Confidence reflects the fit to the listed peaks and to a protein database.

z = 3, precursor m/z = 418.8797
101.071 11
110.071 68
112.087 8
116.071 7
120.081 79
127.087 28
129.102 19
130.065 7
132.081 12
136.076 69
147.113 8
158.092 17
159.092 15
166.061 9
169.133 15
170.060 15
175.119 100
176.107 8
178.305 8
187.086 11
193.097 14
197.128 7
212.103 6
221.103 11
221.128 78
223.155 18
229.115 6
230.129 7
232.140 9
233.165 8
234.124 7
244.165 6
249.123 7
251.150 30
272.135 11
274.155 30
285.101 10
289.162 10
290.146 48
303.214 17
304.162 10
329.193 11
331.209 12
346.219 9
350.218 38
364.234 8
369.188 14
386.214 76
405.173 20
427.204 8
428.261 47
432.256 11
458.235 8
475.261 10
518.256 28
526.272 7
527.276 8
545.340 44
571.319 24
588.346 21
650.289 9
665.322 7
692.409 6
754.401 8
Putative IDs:
  HM[Oxidation]SINDLPVGR (prob. 99%)
Molecular formula: C52H87N17O17S; Calculated mass: 1253.6187 Da; Share of listed intensity explained: 22%; Backbone bonds with an ion: 5 of 10; Neutral mass: 1253.617 Da; Residues the ladder does not order: H1-M2, S3-L7
Labelled peaks: 175.119 y1 | 232.140 y2 | 331.209 y3 | 428.261 y4 | 285.101 b2 | 158.092 y1-17 | 221.103 b2-64 | 650.289 b6-64 | 110.071 immonium H | 112.087 immonium R-17

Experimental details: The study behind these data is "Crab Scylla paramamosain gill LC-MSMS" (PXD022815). The specimen is from Scylla paramamosain. The protease here was trypsin. Instrument = Orbitrap Fusion Lumos; fragmentation = HCD.